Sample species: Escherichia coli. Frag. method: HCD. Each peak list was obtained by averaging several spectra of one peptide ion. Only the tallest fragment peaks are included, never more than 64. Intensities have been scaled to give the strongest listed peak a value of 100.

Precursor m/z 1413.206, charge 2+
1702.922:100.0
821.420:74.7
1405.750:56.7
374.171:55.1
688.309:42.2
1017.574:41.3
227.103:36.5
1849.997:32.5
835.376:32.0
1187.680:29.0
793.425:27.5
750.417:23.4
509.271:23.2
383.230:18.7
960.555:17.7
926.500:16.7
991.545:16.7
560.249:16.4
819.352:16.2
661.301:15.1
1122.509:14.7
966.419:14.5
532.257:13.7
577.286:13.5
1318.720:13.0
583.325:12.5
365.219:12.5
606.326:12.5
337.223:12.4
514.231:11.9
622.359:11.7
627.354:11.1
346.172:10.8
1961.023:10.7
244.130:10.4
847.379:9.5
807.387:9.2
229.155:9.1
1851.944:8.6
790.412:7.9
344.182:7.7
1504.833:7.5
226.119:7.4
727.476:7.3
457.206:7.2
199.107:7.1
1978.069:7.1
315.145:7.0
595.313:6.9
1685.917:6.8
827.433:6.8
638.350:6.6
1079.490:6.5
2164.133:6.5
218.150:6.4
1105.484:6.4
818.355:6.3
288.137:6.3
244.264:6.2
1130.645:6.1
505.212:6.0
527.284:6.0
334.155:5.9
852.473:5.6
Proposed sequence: LMPE[+43.9898]FWQFPTVSMGLGPIGAIYQAK
Probability: 99%
PTMs: carboxylation on E4
Monoisotopic mass: 2824.3968 Da
From protein: Pyruvate dehydrogenase E1 component (aceE, P0AFG8)
Location: 183-207
Organism: Escherichia coli
Interpreted peaks: y2 +AK 218.150, y4 +YQ 509.271, y5 +I 622.359, y7 +GA 750.417, y9 +PI 960.555, y10 +G 1017.574, y12 +GL 1187.680, y13 +M 1318.720, y14 +S 1405.750, y15 +V 1504.833, y17 +PT 1702.922, y18 +F 1849.997, y19 +Q 1978.069, y20 +W 2164.133, y19-17 1961.023, b8-18 1105.484, int. FPT 346.172